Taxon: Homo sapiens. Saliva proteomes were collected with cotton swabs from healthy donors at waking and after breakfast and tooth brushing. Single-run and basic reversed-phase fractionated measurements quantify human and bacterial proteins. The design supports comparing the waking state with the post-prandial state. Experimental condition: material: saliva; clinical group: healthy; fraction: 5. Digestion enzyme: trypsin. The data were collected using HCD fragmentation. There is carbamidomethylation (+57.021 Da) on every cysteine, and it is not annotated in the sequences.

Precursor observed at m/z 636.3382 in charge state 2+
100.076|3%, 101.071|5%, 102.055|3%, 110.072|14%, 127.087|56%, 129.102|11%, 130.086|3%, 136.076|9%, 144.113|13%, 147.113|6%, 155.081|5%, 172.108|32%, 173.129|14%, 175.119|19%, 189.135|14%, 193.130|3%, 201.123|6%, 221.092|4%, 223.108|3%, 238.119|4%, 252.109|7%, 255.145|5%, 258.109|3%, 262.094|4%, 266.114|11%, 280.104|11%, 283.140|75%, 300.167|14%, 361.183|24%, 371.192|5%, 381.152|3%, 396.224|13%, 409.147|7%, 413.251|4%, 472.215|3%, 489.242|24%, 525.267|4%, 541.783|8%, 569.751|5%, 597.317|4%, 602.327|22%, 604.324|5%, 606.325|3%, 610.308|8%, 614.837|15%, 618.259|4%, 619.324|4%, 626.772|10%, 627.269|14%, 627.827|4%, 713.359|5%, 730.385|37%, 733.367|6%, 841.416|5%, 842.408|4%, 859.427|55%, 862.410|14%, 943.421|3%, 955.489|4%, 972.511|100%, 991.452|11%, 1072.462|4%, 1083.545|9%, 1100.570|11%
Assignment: [+43.0058]-KQLEQLQGER
ID confidence: 0.99
Other possibilities: n/a
PTMs: carbamylation on the N-terminus
Chemical formula: C52H90N18O19
Calculated mass: 1270.6630 Da
Mass error: -0.9 ppm
Intensity explained: 62%
Bond coverage: 8 of 9
From protein: Keratin, type II cytoskeletal 78 (KRT78, Q8N1N4)
Protein positions: 171-180
Protein's organism: Homo sapiens
Residues the ladder does not order: G8-E9
Assigned peaks: 175.119 (y1); 361.183 (y3); 489.242 (y4); 602.327 (y5); 730.385 (y6); 859.427 (y7); 972.511 (y8); 1100.570 (y9); 172.108 (b1); 300.167 (b2); 413.251 (b3); 472.215 (y4-17); 713.359 (y6-17); 841.416 (y7-18); 842.408 (y7-17); 955.489 (y8-17); 1083.545 (y9-17); 541.783 (y9-18^2); 283.140 (b2-17); 396.224 (b3-17); 525.267 (b4-17); 144.113 (a1); 627.827 (parent-17^2); 258.109 (internal-EQ); 371.192 (internal-QLE); 101.071 (immonium Q); 102.055 (immonium E)